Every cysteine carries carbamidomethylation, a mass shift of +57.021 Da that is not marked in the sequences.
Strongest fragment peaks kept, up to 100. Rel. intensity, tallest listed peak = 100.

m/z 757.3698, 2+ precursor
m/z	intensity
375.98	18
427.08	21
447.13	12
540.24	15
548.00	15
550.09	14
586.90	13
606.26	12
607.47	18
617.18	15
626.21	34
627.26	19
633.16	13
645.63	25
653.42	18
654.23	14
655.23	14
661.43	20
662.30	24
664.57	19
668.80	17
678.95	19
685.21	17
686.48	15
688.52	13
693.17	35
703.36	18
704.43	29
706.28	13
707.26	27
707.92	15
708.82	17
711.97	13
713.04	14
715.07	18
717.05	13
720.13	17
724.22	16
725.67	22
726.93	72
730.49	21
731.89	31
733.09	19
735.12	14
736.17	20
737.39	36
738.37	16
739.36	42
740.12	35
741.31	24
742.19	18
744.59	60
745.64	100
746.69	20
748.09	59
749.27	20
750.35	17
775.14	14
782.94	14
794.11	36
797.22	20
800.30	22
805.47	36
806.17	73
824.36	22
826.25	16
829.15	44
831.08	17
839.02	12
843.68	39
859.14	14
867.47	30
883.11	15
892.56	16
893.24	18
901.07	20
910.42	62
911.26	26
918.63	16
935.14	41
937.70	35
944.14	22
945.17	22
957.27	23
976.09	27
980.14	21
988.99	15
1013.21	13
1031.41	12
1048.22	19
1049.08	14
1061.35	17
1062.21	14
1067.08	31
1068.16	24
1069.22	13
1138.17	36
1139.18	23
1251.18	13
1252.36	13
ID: VYIASWDEFVER (good)
Mods: none | Elemental formula: C71H100N16O21 | Cleavages seen: 7 of 11 | Measured neutral mass: 1512.725 Da | Order not fixed by the main ion series: V1-Y2, F9-R12
Ions assigned: y4 at 550.09, y5 at 678.95, y6 at 794.11, y7 at 980.14, y8 at 1067.08, y9 at 1138.17, y10 at 1251.18, y10(2+) at 626.21, b3 at 375.98, b4 at 447.13, b6 at 720.13, precursor-18(2+) at 748.09, y8+i at 1068.16, y9+i at 1139.18

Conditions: The digestion used trypsin. Ions fragmented via CID. Fragments were measured at unit resolution, so match them within 0.5 m/z.